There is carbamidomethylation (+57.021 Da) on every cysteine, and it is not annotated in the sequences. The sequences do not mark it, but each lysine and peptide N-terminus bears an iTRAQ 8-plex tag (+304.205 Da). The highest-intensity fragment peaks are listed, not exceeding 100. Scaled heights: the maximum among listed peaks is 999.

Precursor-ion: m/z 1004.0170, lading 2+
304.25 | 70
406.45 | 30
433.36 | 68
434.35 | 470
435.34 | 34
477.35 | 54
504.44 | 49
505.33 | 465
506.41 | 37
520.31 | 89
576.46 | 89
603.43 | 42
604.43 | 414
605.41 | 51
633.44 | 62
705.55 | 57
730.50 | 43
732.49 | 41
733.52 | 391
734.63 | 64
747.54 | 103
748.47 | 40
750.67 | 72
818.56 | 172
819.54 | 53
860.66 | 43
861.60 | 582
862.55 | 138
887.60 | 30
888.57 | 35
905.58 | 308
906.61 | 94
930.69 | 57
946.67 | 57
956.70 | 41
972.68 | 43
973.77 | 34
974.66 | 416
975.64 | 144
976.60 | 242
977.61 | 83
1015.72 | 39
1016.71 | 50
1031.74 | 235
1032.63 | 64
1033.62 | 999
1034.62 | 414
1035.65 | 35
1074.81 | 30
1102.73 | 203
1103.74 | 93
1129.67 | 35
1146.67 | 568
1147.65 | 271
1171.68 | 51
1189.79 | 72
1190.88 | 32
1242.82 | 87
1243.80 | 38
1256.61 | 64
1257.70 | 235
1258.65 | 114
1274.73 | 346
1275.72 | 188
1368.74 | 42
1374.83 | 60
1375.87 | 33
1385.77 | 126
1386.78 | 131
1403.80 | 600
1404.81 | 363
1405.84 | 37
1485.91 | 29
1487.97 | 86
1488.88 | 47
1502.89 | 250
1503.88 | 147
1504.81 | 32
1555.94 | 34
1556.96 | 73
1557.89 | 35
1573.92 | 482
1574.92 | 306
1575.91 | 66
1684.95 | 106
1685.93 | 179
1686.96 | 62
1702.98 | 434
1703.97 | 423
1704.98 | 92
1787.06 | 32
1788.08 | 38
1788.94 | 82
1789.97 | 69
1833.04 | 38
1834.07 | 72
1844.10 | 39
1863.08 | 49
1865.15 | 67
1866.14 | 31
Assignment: EAVEQLGASANLSEER [confident]
Chemical formula: C76[13C]7H139N24[15N]O32
Precursor error: -1.4 ppm
Cleavages seen: 15 of 15
Order taken from the database: none
Marked peaks: 304.25 = y2 | 406.45 = a1 | 433.36 = y3 | 434.35 = b1 | 435.34 = b1 13C | 477.35 = a2 | 505.33 = b2 | 506.41 = b2 13C | 520.31 = y4 | 576.46 = a3 | 604.43 = b3 | 605.41 = b3 13C | 633.44 = y5 | 705.55 = a4 | 730.50 = y6-NH3 | 733.52 = b4 | 734.63 = b4 13C | 747.54 = y6 | 748.47 = y6 13C | 818.56 = y7 | 819.54 = y7 13C | 861.60 = b5 | 862.55 = b5 13C | 887.60 = y8-H2O | 888.57 = y8-NH3 | 905.58 = y8 | 906.61 = y8 13C | 946.67 = a6 | 956.70 = b6-H2O | 974.66 = b6 | 975.64 = b6 13C | 976.60 = y9 | 977.61 = y9 13C | 1015.72 = y10-H2O | 1031.74 = b7 | 1032.63 = b7 13C | 1033.62 = y10 | 1034.62 = y10 13C | 1074.81 = a8 | 1102.73 = b8 | 1103.74 = b8 13C | 1129.67 = y11-NH3 | 1146.67 = y11 | 1147.65 = y11 13C | 1171.68 = b9-H2O | 1189.79 = b9 | 1190.88 = b9 13C | 1242.82 = b10-H2O | 1257.70 = y12-NH3 | 1258.65 = y12-NH3 13C | 1274.73 = y12 | 1275.72 = y12 13C | 1374.83 = b11 | 1375.87 = b11 13C | 1385.77 = y13-H2O | 1386.78 = y13-NH3 | 1403.80 = y13 | 1404.81 = y13 13C | 1485.91 = y14-NH3 | 1487.97 = b12 | 1488.88 = b12 13C | 1502.89 = y14 | 1503.88 = y14 13C | 1555.94 = y15-H2O | 1573.92 = y15 | 1685.93 = b14-H2O | 1833.04 = b15

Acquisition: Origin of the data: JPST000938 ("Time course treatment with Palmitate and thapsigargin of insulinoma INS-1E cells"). Sample source (organism): Rattus rattus. Sample conditions: material: INS-1E insulinoma cells; strain: INS-1E. Enzyme: trypsin. Spectra were recorded on LTQ Orbitrap Velos using CID fragmentation. Fragment tolerance: 0.5 m/z.